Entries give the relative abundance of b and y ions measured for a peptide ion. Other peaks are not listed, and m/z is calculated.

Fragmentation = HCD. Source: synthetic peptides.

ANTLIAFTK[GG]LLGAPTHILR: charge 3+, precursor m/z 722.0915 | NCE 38
175.119 21 y1+
186.087 31 b2+
269.677 3 y4++
287.135 38 b3+
288.203 8 y2+
368.727 8 y6++
400.219 8 b4+
401.287 4 y3+
513.303 3 b5+
538.346 10 y4+
639.394 7 y5+
666.909 4 y11++
717.433 7 y12++
736.446 66 y6+
807.484 17 y7+
826.486 4 y14++
864.505 100 y8+
977.589 72 y9+
1090.673 42 y10+
1332.811 8 y11+
1433.859 6 y12+

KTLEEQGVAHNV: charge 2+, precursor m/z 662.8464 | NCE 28
230.150 14 b2+
232.129 16 y2+
369.188 36 y3+
440.225 31 y4+
472.277 11 b4+
547.285 61 b10++
596.315 19 y6+
604.307 100 b11++
724.374 14 y7+
853.416 16 y8+
885.468 19 b8+
956.505 42 b9+
982.459 20 y9+
1093.564 18 b10+
1095.543 19 y10+
1196.591 28 y11+

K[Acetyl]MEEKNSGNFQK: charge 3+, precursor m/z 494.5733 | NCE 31
147.113 57 y1+
275.171 25 y2+
302.153 66 b2+
340.672 3 y6++
344.670 3 b5++
397.693 1 y7++
401.692 12 b6++
422.240 23 y3+
431.196 47 b3+
445.208 10 b7++
461.741 33 y8++
473.719 4 b8++
526.262 28 y9++
530.740 18 b9++
536.283 19 y4+
560.238 31 b4+
590.783 64 y10++
593.304 65 y5+
604.274 13 b10++
656.304 100 y11++
668.304 3 b11++
680.336 96 y6+
688.333 11 b5+
794.379 65 y7+
802.376 6 b6+
922.474 13 y8+
946.430 4 b8+
1051.517 8 y9+
1060.473 11 b9+
1180.559 2 y10+
1207.541 3 b10+

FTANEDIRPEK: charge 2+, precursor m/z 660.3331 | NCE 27
147.113 11 y1+
249.123 53 b2+
320.160 3 b3+
373.208 36 y3+
434.203 11 b4+
443.735 3 y7++
500.757 20 y8++
529.309 34 y4+
536.275 100 y9++
563.246 11 b5+
586.799 76 y10++
642.393 72 y5+
678.273 23 b6+
757.420 43 y6+
791.357 2 b7+
886.463 37 y7+
947.458 30 b8+
1000.506 62 y8+
1044.511 1 b9+
1071.543 97 y9+
1172.591 11 y10+
1173.553 17 b10+

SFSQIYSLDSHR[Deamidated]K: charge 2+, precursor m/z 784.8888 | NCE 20
147.113 10 y1+
235.108 23 b2+
304.198 7 y2+
450.198 27 b4+
528.289 10 y4+
563.282 50 b5+
624.323 10 y10++
667.839 73 y11++
756.400 16 y6+
843.432 50 y7+
1006.495 100 y8+
1119.579 33 y9+
1265.580 9 b11+

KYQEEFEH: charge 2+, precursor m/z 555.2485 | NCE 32
156.077 100 y1+
275.137 5 b4++
285.119 15 y2+
292.166 7 b2+
420.224 8 b3+
432.188 15 y3+
561.230 7 y4+
678.309 6 b5+
690.273 24 y5+
818.332 19 y6+
954.420 20 b7+
981.395 52 y7+

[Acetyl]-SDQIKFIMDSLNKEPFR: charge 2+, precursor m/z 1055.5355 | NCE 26
175.119 13 y1+
245.077 3 b2+
373.135 100 b3+
419.240 73 y3+
486.219 63 b4+
548.283 32 y4+
614.314 7 b5+
676.378 9 y5+
748.882 8 y12++
761.383 48 b6+
790.421 17 y6+
812.929 56 y13++
869.471 21 y14++
874.467 42 b7+
903.505 8 y7+
933.501 58 y15++
990.537 94 y8+
991.014 11 y16++
1005.507 9 b8+
1105.564 40 y9+
1120.534 49 b9+
1236.604 66 y10+
1349.688 50 y11+
1434.693 4 b12+
1496.757 58 y12+
1562.788 9 b13+
1624.852 19 y13+
1691.831 11 b14+

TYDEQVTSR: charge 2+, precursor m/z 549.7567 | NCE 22
175.119 2 y1+
262.151 7 y2+
265.118 44 b2+
363.199 20 y3+
380.145 13 b3+
417.701 2 y7++
462.267 15 y4+
499.233 10 y8++
509.188 6 b4+
590.326 15 y5+
637.246 5 b5+
719.368 15 y6+
736.315 5 b6+
834.395 100 y7+
837.362 2 b7+
997.458 3 y8+